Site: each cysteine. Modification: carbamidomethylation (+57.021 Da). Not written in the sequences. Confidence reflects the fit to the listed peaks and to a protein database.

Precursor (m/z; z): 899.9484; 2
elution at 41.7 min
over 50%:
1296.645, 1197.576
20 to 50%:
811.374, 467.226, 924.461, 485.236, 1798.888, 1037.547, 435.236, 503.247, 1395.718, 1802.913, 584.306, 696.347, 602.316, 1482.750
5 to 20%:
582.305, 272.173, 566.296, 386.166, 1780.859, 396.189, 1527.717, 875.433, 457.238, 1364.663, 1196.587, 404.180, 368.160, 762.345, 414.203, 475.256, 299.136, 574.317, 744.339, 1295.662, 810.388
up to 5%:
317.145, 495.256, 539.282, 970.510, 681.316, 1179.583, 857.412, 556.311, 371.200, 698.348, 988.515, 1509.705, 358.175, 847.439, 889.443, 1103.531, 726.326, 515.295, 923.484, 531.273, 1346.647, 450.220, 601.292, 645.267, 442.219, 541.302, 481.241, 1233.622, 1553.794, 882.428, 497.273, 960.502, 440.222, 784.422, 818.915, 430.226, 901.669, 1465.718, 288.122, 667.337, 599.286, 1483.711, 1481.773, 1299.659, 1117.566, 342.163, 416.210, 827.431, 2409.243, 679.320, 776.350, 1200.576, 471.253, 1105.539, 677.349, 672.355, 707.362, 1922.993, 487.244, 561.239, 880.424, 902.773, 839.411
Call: SGTASVVCLLN[+0.9840]NFYPR (almost certain, 99%)
Elemental formula: C79H123N21O25S
Monoisotopic mass: 1797.8720 Da
Error: +5.7 ppm
Share of listed intensity explained: 72%
Bond coverage: 12 of 15
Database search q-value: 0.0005
Stretches of unproven order: S1-T3, P15-R16
Labelled peaks: 272.173 y2, 435.236 y3, 582.305 y4, 696.347 y5, 811.374 y6, 924.461 y7, 1037.547 y8, 1197.576 y9, 599.286 y9^2+, 1296.645 y10, 1395.718 y11, 1482.750 y12, 1553.794 y13, 317.145 b4, 404.180 b5, 503.247 b6, 602.316 b7, 762.345 b8, 875.433 b9, 988.515 b10, 1103.531 b11, 1364.663 b13, 1527.717 b14, 679.320 y5-NH3, 1465.718 y12-NH3, 818.915 y14-H2O^2+, 299.136 b4-H2O, 386.166 b5-H2O, 485.236 b6-H2O, 584.306 b7-H2O, 744.339 b8-H2O, 857.412 b9-H2O, 970.510 b10-H2O, 1346.647 b13-H2O, 1509.705 b14-H2O, 475.256 a6, 574.317 a7, 847.439 a9, 1798.888 precursor

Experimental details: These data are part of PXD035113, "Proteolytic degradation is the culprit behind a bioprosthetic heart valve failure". Origin (species): Homo sapiens. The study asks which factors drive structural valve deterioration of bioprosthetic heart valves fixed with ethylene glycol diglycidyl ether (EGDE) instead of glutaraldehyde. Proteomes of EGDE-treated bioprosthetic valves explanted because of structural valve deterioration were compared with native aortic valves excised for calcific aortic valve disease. Digestion enzyme: trypsin. Instrument: maXis.